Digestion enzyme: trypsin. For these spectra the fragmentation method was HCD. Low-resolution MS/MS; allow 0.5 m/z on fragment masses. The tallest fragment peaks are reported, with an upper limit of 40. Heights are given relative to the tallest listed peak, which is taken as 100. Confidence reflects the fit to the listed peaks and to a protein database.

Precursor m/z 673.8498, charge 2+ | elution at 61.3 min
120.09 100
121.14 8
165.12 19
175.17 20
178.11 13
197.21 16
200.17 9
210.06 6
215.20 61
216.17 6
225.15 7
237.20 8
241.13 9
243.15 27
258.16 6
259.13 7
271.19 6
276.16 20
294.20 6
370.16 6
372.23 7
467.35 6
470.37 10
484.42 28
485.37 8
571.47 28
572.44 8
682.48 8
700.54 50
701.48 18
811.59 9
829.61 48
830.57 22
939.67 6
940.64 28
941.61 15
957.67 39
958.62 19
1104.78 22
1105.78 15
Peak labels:
175.17	y1 +R
484.42	y4 +PVI
571.47	y5 +S
700.54	y6 +E
829.61	y7 +E
957.67	y8 +Q
1104.78	y9 +F
243.15	b2 +EL
271.19	y2-NH3
467.35	y4-NH3
682.48	y6-H2O
811.59	y7-H2O
939.67	y8-H2O
940.64	y8-NH3
470.37	y8-H2O(2+)
225.15	b2-H2O
372.23	b3-H2O
215.20	a2
120.09	imm F
485.37	y4 13C
572.44	y5 13C
701.48	y6 13C
830.57	y7 13C
941.61	y8-NH3 13C
958.62	y8 13C
1105.78	y9 13C
Likeliest peptide: ELFQEESPVIR
Confidence: high
Formula: C60H95N15O20
Theoretical neutral mass: 1345.6878 Da
Precursor mass error: -2.0 ppm
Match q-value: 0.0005
Precursor neutral mass: 1345.685 Da
Stretches of unproven order: E1-L2, P8-I10